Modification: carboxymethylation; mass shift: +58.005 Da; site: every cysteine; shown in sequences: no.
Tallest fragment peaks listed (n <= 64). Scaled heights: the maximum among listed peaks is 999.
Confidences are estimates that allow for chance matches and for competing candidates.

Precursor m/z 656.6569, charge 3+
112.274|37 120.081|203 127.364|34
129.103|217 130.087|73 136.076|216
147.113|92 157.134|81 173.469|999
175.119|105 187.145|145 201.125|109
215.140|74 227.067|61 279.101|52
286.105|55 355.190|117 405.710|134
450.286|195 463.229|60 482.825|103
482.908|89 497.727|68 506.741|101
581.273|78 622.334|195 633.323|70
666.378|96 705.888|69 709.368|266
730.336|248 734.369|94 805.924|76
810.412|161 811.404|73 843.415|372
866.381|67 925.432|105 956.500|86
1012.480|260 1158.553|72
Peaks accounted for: 147.113 (y1 +K) | 450.286 (y3 +FR) | 622.334 (y5 +GD) | 709.368 (y6 +S) | 355.190 (y6 2+) | 810.412 (y7 +T) | 405.710 (y7 2+) | 925.432 (y8 +D) | 463.229 (y8 2+) | 1012.480 (y9 +S) | 506.741 (y9 2+) | 805.924 (y14 2+) | 730.336 (b6) | 843.415 (b7 +I) | 956.500 (b8 +I) | 1158.553 (b10 +SD) | 129.103 (y1-H2O) | 130.087 (y1-NH3) | 497.727 (y9-H2O 2+) | 227.067 (b2-H2O) | 201.125 (internal IS) | 120.081 (imm(F))
Best candidate: (+27.99)-TDLEKDIISDTSGDFRK
Chance of being right: 0.85
Not ruled out: none found
Modified residues: formylation on the N-terminus; Formula: C83H134N22O33; Bond coverage: 10 of 16; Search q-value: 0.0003; Measured neutral mass: 1966.949 Da; Order not shown by the fragments: T1-L3, E4-D6, G13-D14, F15-R16

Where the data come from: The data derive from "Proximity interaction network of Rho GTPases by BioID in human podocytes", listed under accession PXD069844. Sample: Homo sapiens. Experimental condition: material: immortalized podocytes, streptavidin pulldown; treatment: BioID bait Rac1; genotype: wild type. The proteins had been digested by trypsin. MS/MS acquired on Orbitrap Fusion.